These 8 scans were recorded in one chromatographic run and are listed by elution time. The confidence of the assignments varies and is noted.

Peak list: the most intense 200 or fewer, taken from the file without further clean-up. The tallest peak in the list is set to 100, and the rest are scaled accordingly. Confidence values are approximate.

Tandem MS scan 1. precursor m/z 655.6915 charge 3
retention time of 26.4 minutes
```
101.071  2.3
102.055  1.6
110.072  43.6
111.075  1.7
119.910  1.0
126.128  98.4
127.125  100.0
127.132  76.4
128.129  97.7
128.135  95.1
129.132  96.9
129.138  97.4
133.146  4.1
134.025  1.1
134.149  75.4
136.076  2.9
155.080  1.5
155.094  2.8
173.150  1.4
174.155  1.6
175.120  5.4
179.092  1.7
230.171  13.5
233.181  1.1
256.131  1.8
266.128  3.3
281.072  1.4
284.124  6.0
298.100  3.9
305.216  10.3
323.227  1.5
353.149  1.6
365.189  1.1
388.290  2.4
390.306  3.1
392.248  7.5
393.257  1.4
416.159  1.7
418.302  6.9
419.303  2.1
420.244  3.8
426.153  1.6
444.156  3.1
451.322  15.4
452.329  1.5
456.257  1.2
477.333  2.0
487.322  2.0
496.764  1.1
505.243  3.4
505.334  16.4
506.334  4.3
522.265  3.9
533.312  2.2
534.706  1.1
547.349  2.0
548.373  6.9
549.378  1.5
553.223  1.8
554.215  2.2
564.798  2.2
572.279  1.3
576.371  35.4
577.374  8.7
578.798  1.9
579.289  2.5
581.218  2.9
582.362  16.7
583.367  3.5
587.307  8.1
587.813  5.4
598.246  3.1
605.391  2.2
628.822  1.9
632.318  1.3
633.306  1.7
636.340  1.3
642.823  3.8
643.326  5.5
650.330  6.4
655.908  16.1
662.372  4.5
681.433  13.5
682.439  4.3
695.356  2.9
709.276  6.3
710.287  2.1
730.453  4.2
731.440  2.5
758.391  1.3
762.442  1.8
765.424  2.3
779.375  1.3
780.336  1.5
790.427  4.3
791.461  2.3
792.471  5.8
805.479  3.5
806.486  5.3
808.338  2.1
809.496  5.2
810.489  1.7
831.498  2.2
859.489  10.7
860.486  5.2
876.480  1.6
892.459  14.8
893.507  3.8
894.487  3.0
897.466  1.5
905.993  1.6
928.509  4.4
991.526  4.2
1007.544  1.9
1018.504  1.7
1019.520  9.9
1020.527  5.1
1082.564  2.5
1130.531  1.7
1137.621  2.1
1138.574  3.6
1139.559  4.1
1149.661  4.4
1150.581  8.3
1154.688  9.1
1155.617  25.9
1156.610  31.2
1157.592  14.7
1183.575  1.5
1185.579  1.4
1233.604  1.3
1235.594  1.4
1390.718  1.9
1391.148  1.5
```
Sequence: [+304.2071]-SLAPGEC[+57.0215]HQVMK[+304.2071] (almost certain, 99%)
Mods: a TMTpro tag on the N-terminus, carbamidomethylation on C7 and a TMTpro tag on K12 | Taxon: Mus musculus
What each peak is:
m/z 451.322: y1
m/z 582.362: y2
m/z 681.433: y3
m/z 809.496: y4
m/z 695.356: y9^2
m/z 392.248: b1
m/z 505.334: b2
m/z 576.371: b3
m/z 730.453: b5
m/z 859.489: b6
m/z 1019.520: b7
m/z 578.798: b8^2
m/z 642.823: b9^2
m/z 792.471: y4-NH3
m/z 487.322: b2-H2O
m/z 1138.574: b8-H2O
m/z 548.373: a3
m/z 831.498: a6
m/z 991.526: a7
m/z 284.124: internal-PGE
m/z 444.156: internal-PGEC[+57.0215]
m/z 581.218: internal-PGEC[+57.0215]H
m/z 709.276: internal-PGEC[+57.0215]HQ
m/z 101.071: immonium Q
m/z 102.055: immonium E
m/z 110.072: immonium H
m/z 305.216: cleaved tag
m/z 126.128: reporter ion
m/z 127.125: reporter ion
m/z 127.132: reporter ion
m/z 128.129: reporter ion
m/z 128.135: reporter ion
m/z 129.132: reporter ion
m/z 129.138: reporter ion
m/z 133.146: reporter ion
m/z 134.149: reporter ion
m/z 111.075: immonium H isotope
m/z 452.329: y1 isotope
m/z 506.334: b2 isotope
m/z 549.378: a3 isotope
m/z 577.374: b3 isotope
m/z 583.367: y2 isotope
m/z 643.326: b9^2 isotope
m/z 682.439: y3 isotope
m/z 860.486: b6 isotope
m/z 1020.527: b7 isotope
Apparently also in the isolation window: [+304.2071]-DLEQPSYR (2+), giving y1 175.120, y5 650.330, b3 662.372, y6 779.375, b4 790.427, y7 892.459

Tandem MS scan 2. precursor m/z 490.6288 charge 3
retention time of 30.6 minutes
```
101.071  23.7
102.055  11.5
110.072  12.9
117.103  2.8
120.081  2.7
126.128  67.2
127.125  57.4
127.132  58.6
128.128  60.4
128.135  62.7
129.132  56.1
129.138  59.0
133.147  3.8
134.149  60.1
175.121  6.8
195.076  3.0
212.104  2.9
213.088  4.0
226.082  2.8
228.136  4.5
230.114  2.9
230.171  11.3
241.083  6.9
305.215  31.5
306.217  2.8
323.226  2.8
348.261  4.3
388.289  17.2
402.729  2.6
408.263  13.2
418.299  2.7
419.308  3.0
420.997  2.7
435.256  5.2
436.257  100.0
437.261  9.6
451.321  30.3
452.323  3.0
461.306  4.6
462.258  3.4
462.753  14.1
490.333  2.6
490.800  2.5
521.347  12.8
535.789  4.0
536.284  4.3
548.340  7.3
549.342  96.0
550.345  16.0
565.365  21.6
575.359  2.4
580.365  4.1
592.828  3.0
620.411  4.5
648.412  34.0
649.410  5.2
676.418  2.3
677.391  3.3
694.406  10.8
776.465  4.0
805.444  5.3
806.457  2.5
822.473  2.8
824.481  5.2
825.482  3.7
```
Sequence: [+304.2071]-MIVQENK[+304.2071] (almost certain, 99%)
Mods: a TMTpro tag on the N-terminus and a TMTpro tag on K7 | Taxon: Mus musculus
What each peak is:
m/z 451.321: y1
m/z 565.365: y2
m/z 694.406: y3
m/z 822.473: y4
m/z 436.257: b1
m/z 549.342: b2
m/z 648.412: b3
m/z 776.465: b4
m/z 548.340: y2-NH3
m/z 677.391: y3-NH3
m/z 805.444: y4-NH3
m/z 402.729: y4-H2O^2
m/z 408.263: a1
m/z 521.347: a2
m/z 620.411: a3
m/z 228.136: internal-VQ
m/z 101.071: immonium Q
m/z 102.055: immonium E
m/z 305.215: cleaved tag
m/z 126.128: reporter ion
m/z 127.125: reporter ion
m/z 127.132: reporter ion
m/z 128.128: reporter ion
m/z 128.135: reporter ion
m/z 129.132: reporter ion
m/z 129.138: reporter ion
m/z 133.147: reporter ion
m/z 134.149: reporter ion
m/z 306.217: cleaved tag isotope
m/z 437.261: b1 isotope
m/z 452.323: y1 isotope
m/z 550.345: b2 isotope
m/z 649.410: b3 isotope

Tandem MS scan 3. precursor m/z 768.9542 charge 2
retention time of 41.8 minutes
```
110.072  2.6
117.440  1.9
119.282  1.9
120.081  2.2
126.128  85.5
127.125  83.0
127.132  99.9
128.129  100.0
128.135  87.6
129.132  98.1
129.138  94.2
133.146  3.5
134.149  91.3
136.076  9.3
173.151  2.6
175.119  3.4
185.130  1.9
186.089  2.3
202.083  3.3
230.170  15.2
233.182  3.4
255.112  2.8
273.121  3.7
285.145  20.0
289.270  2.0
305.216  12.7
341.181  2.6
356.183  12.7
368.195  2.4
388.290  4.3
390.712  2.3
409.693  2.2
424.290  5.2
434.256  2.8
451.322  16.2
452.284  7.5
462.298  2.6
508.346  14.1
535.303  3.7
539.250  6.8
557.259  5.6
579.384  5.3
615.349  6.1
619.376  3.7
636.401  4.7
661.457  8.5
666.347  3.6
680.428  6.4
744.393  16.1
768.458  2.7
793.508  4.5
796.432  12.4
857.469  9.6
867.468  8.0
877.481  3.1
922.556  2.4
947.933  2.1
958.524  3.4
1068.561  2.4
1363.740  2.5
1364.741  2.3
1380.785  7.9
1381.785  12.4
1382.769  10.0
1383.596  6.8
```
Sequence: [+304.2071]-FYELTQK[+304.2071] (almost certain, 99%)
Mods: a TMTpro tag on the N-terminus and a TMTpro tag on K7 | Taxon: Mus musculus
What each peak is:
m/z 451.322: y1
m/z 579.384: y2
m/z 680.428: y3
m/z 793.508: y4
m/z 922.556: y5
m/z 452.284: b1
m/z 615.349: b2
m/z 744.393: b3
m/z 857.469: b4
m/z 958.524: b5
m/z 1068.561: b6-H2O
m/z 424.290: a1
m/z 120.081: immonium F
m/z 136.076: immonium Y
m/z 305.216: cleaved tag
m/z 126.128: reporter ion
m/z 127.125: reporter ion
m/z 127.132: reporter ion
m/z 128.129: reporter ion
m/z 128.135: reporter ion
m/z 129.132: reporter ion
m/z 129.138: reporter ion
m/z 133.146: reporter ion
m/z 134.149: reporter ion

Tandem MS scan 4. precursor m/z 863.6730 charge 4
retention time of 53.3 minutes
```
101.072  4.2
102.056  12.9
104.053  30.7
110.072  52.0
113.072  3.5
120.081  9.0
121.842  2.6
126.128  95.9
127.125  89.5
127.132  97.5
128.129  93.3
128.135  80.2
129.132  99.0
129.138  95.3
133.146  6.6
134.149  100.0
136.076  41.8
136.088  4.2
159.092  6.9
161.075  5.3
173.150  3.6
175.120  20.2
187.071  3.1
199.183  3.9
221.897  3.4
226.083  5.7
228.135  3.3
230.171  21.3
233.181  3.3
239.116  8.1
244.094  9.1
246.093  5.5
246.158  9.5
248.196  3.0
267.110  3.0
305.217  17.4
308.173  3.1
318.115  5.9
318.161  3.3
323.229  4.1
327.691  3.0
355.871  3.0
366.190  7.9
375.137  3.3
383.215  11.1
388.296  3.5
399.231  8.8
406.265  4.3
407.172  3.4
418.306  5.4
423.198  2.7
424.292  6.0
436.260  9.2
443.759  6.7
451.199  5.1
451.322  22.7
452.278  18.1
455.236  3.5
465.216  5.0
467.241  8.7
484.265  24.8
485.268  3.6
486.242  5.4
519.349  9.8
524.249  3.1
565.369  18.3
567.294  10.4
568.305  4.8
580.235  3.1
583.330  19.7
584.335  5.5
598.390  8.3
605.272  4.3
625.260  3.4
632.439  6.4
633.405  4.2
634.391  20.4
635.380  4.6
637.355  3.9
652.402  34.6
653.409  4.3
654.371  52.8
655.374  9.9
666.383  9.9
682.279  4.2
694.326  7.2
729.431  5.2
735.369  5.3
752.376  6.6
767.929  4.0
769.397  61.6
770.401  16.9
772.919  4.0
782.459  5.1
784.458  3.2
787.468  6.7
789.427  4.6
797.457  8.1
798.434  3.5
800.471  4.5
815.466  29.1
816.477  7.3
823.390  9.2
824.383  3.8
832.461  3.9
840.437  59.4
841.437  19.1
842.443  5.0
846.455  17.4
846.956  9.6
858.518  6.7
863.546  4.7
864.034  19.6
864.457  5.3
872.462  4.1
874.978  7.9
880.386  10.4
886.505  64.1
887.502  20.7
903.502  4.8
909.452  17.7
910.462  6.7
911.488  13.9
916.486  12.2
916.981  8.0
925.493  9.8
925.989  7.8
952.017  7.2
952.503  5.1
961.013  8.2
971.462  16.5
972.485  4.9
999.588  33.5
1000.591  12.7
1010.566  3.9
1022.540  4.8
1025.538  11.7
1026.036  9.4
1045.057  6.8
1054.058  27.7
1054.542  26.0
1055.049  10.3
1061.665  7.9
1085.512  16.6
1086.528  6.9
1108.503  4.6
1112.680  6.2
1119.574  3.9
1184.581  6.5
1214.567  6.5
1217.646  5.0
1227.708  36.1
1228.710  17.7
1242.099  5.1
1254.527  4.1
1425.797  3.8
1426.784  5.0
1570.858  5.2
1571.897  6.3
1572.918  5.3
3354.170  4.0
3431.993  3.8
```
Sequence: [+304.2071]-FLSYALIDPTHEGTAEGMENMADAVTHAR (almost certain, 99%)
Mods: a TMTpro tag on the N-terminus | Taxon: Mus musculus
What each peak is:
m/z 175.120: y1
m/z 246.158: y2
m/z 383.215: y3
m/z 484.265: y4
m/z 583.330: y5
m/z 654.371: y6
m/z 327.691: y6^2
m/z 769.397: y7
m/z 840.437: y8
m/z 486.242: y9^2
m/z 1085.512: y10
m/z 1214.567: y11
m/z 565.369: b2
m/z 652.402: b3
m/z 815.466: b4
m/z 886.505: b5
m/z 999.588: b6
m/z 1112.680: b7
m/z 1227.708: b8
m/z 1425.797: b10
m/z 846.455: b12^2
m/z 874.978: b13^2
m/z 925.493: b14^2
m/z 961.013: b15^2
m/z 1025.538: b16^2
m/z 1119.574: b18^2
m/z 366.190: y3-NH3
m/z 467.241: y4-NH3
m/z 752.376: y7-NH3
m/z 634.391: b3-H2O
m/z 797.457: b4-H2O
m/z 772.919: b11-H2O^2
m/z 916.486: b14-H2O^2
m/z 952.017: b15-H2O^2
m/z 424.292: a1
m/z 787.468: a4
m/z 187.071: internal-EG
m/z 226.083: internal-EN-H2O
m/z 239.116: internal-TH
m/z 244.094: internal-EN
m/z 246.093: internal-NM
m/z 267.110: internal-HE
m/z 318.115: internal-EGM
m/z 375.137: internal-MEN
m/z 451.199: internal-DPTH
m/z 102.056: immonium E
m/z 104.053: immonium M
m/z 110.072: immonium H
m/z 120.081: immonium F
m/z 136.076: immonium Y
m/z 305.217: cleaved tag
m/z 126.128: reporter ion
m/z 127.125: reporter ion
m/z 127.132: reporter ion
m/z 128.129: reporter ion
m/z 128.135: reporter ion
m/z 129.132: reporter ion
m/z 129.138: reporter ion
m/z 133.146: reporter ion
m/z 134.149: reporter ion
m/z 485.268: y4 isotope
m/z 584.335: y5 isotope
m/z 653.409: b3 isotope
m/z 655.374: y6 isotope
m/z 770.401: y7 isotope
m/z 816.477: b4 isotope
m/z 841.437: y8 isotope
m/z 842.443: y8 2nd isotope
m/z 846.956: b12^2 isotope
m/z 887.502: b5 isotope
m/z 916.981: b14-H2O^2 isotope
m/z 925.989: b14^2 isotope
m/z 1000.591: b6 isotope
m/z 1026.036: b16^2 isotope
m/z 1228.710: b8 isotope

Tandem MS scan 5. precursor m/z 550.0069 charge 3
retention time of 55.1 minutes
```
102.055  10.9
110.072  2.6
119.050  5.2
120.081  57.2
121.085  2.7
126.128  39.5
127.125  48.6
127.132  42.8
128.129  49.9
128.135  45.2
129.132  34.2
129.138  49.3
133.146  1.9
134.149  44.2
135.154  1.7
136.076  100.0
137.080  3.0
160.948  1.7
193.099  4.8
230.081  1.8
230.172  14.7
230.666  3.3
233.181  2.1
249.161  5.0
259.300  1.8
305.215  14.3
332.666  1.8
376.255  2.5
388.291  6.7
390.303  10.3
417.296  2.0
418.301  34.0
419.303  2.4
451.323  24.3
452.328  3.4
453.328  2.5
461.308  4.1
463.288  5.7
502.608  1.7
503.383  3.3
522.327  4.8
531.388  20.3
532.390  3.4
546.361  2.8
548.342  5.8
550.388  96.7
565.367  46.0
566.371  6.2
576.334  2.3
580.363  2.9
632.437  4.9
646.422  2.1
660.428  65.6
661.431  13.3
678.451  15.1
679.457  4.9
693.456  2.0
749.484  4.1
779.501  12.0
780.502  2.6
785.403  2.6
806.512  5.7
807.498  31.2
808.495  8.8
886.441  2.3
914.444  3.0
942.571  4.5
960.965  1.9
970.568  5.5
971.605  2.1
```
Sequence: [+304.2071]-LIEFYLNK[+304.2071] (almost certain, 99%)
Mods: a TMTpro tag on the N-terminus and a TMTpro tag on K8 | Taxon: Mus musculus
What each peak is:
m/z 451.323: y1
m/z 565.367: y2
m/z 678.451: y3
m/z 418.301: b1
m/z 531.388: b2
m/z 660.428: b3
m/z 807.498: b4
m/z 970.568: b5
m/z 548.342: y2-NH3
m/z 390.303: a1
m/z 632.437: a3
m/z 779.501: a4
m/z 942.571: a5
m/z 102.055: immonium E
m/z 120.081: immonium F
m/z 136.076: immonium Y
m/z 305.215: cleaved tag
m/z 126.128: reporter ion
m/z 127.125: reporter ion
m/z 127.132: reporter ion
m/z 128.129: reporter ion
m/z 128.135: reporter ion
m/z 129.132: reporter ion
m/z 129.138: reporter ion
m/z 133.146: reporter ion
m/z 134.149: reporter ion
m/z 135.154: reporter ion
m/z 121.085: immonium F isotope
m/z 137.080: immonium Y isotope
m/z 419.303: b1 isotope
m/z 452.328: y1 isotope
m/z 532.390: b2 isotope
m/z 566.371: y2 isotope
m/z 661.431: b3 isotope
m/z 679.457: y3 isotope
m/z 780.502: a4 isotope
m/z 808.495: b4 isotope

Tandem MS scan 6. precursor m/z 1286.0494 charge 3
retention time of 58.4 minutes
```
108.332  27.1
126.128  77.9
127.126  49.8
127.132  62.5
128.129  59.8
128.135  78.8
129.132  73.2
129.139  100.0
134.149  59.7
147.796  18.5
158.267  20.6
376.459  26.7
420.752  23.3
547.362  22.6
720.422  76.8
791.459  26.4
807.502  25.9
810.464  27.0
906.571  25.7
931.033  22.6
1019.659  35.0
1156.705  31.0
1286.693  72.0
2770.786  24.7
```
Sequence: [+304.2071]-LELFVLHPPPGDPAAPAC[+57.0215]ALLVWQPAAPGDK[+304.2071] (about even, 60%)
What each peak is:
m/z 720.422: y4
m/z 791.459: y5
m/z 807.502: b4
m/z 906.571: b5
m/z 1019.659: b6
m/z 1156.705: b7
m/z 810.464: b12^2
m/z 126.128: reporter ion
m/z 127.126: reporter ion
m/z 127.132: reporter ion
m/z 128.129: reporter ion
m/z 128.135: reporter ion
m/z 129.132: reporter ion
m/z 129.139: reporter ion
m/z 134.149: reporter ion

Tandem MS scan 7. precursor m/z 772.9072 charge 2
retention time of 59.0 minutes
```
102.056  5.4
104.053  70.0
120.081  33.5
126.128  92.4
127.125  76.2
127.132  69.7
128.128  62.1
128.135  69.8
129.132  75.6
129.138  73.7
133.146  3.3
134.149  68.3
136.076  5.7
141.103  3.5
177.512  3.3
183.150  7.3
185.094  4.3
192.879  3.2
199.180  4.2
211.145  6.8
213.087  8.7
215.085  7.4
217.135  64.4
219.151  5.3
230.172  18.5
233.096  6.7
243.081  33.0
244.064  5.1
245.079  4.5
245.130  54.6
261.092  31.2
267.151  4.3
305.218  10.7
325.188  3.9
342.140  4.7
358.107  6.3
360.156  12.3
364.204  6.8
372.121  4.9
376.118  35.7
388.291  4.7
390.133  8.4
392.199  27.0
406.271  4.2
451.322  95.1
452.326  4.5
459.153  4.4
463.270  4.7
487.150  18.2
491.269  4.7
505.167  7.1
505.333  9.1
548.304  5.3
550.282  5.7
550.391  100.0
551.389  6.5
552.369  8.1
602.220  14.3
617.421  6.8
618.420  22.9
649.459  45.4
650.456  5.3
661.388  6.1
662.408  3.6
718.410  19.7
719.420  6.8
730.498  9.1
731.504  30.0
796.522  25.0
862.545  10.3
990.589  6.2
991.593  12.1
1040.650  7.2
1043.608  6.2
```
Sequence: [+42.0106]-SMEDPFFVVK[+304.2071] (almost certain, 99%)
Mods: acetylation on the N-terminus and a TMTpro tag on K10 | Taxon: Mus musculus
What each peak is:
m/z 451.322: y1
m/z 550.391: y2
m/z 649.459: y3
m/z 796.522: y4
m/z 1040.650: y6
m/z 261.092: b2
m/z 390.133: b3
m/z 505.167: b4
m/z 602.220: b5
m/z 243.081: b2-H2O
m/z 372.121: b3-H2O
m/z 487.150: b4-H2O
m/z 102.056: a1
m/z 233.096: a2
m/z 185.094: internal-DP-CO
m/z 213.087: internal-DP
m/z 217.135: internal-PF-CO
m/z 245.079: internal-ED
m/z 245.130: internal-PF
m/z 358.107: internal-MED-H2O
m/z 360.156: internal-DPF
m/z 376.118: internal-MED
m/z 392.199: internal-PFF
m/z 491.269: internal-PFFV
m/z 104.053: immonium M
m/z 120.081: immonium F
m/z 305.218: cleaved tag
m/z 126.128: reporter ion
m/z 127.125: reporter ion
m/z 127.132: reporter ion
m/z 128.128: reporter ion
m/z 128.135: reporter ion
m/z 129.132: reporter ion
m/z 129.138: reporter ion
m/z 133.146: reporter ion
m/z 134.149: reporter ion
m/z 452.326: y1 isotope
m/z 650.456: y3 isotope

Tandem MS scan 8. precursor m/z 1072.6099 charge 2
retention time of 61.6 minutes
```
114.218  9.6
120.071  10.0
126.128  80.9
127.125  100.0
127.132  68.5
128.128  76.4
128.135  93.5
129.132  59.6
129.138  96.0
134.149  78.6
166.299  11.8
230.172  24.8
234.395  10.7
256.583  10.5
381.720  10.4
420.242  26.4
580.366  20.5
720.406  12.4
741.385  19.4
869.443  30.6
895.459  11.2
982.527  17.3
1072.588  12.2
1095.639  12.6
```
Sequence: [+304.2071]-DSFSQLINLLEEK[+304.2071] (highly likely, 90%)
Mods: a TMTpro tag on the N-terminus and a TMTpro tag on K13 | Taxon: Mus musculus
What each peak is:
m/z 580.366: y2
m/z 420.242: b1
m/z 741.385: b4
m/z 869.443: b5
m/z 982.527: b6
m/z 126.128: reporter ion
m/z 127.125: reporter ion
m/z 127.132: reporter ion
m/z 128.128: reporter ion
m/z 128.135: reporter ion
m/z 129.132: reporter ion
m/z 129.138: reporter ion
m/z 134.149: reporter ion

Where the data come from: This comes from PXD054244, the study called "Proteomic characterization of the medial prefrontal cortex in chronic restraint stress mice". The analysed material came from Mus musculus. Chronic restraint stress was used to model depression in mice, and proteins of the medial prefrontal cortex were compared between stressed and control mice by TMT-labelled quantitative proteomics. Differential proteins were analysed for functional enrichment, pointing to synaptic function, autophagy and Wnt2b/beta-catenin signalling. Sample conditions: material: medial prefrontal cortex. Peptides were produced with trypsin as the protease. Acquisition was done on Orbitrap Fusion Lumos.